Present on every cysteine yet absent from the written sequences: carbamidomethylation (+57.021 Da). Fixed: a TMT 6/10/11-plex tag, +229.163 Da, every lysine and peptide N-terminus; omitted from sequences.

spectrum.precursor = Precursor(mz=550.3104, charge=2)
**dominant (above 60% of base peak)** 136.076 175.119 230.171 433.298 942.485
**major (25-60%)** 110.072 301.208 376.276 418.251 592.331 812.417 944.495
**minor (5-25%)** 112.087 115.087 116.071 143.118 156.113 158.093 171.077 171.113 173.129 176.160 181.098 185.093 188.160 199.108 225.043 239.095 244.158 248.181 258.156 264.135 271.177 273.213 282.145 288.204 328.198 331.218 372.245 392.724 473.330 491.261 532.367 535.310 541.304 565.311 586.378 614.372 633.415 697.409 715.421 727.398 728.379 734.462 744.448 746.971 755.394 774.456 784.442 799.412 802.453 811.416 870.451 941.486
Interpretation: AAYGYGIR (99%)
Modified residues: only the fixed ones | Chemical formula: C48[13C]4H79N12[15N]O13 | Calculated monoisotopic mass: 1098.6025 Da | Share of listed intensity explained: 45% | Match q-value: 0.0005 | Residues whose order the peaks leave open: none
Peak assignments:
- 112.09: immonium R-NH3
- 136.08: immonium Y
- 158.09: y1-NH3
- 175.12: y1
- 230.17: whole tag
- 271.18: y2-NH3
- 273.21: a1
- 288.20: y2
- 301.21: b1
- 328.20: y3-NH3
- 372.25: b2
- 491.26: y4-NH3
- 535.31: b3
- 541.30: parent-H2O 2+
- 565.31: y5
- 592.33: b4
- 727.40: a5
- 728.38: y6
- 755.39: b5
- 799.41: y7
- 812.42: b6

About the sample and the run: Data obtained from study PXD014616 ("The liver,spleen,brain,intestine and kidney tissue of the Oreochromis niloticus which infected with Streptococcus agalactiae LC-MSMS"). The analysed material came from Oreochromis niloticus niloticus. Recorded for this sample: fraction: 5. Digestion was done with trypsin. The spectra come from Q Exactive, and fragmentation was by HCD.